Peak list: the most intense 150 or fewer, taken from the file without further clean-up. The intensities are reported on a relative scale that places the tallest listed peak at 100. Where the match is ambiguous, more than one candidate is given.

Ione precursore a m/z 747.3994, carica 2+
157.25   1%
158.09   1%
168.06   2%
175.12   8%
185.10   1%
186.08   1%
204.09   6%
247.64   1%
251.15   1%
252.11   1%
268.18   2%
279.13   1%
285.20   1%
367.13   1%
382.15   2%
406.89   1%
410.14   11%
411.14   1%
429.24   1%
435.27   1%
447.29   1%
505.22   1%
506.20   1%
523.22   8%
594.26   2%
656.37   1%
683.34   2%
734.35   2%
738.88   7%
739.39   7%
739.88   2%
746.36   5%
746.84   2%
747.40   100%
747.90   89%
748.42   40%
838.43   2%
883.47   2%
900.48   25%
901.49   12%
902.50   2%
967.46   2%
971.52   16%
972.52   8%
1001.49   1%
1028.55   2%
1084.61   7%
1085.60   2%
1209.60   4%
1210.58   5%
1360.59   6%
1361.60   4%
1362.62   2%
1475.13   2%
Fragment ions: 175.12 y(1), 838.43 y(6), 967.46 y(7), 1209.60 y(9), 683.34 y(10)(2+), 285.20 b(2), 656.37 b(5), 1028.55 b(8), 158.09 y(1)-NH3, 268.18 b(2)-NH3, 738.88 prec-NH3(2+), 739.39 prec-NH3(2+) 13C, 739.88 prec-NH3(2+) 13C2
Candidate peptides:
* KRLEEQLMQYR [99%]
Mods: none | Chemical formula: C64H108N20O19S | Theoretical neutral mass: 1492.7820 Da | Precursor mass error: +1.5 ppm | Organism: Rattus norvegicus | Observed mass: 1492.784 Da | Stretches of unproven order: L3-E4, Q6-M8, Q9-Y10

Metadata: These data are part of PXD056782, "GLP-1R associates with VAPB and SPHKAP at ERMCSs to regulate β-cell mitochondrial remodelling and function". The sample was taken from Rattus norvegicus. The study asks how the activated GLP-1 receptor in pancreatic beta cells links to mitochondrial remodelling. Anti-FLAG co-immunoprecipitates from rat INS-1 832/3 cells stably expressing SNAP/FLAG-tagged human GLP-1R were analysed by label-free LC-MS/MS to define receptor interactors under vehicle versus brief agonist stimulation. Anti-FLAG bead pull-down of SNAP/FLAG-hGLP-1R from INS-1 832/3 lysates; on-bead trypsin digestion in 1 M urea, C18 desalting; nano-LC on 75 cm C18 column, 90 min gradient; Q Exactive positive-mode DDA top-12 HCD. Recorded for this sample: material: beta cell line (insulinoma cells); extract: anti-FLAG co-immunoprecipitate, on-bead tryptic digest. Proteins were subjected to digestion with trypsin. MS instrument: Q Exactive | fragmentation: HCD.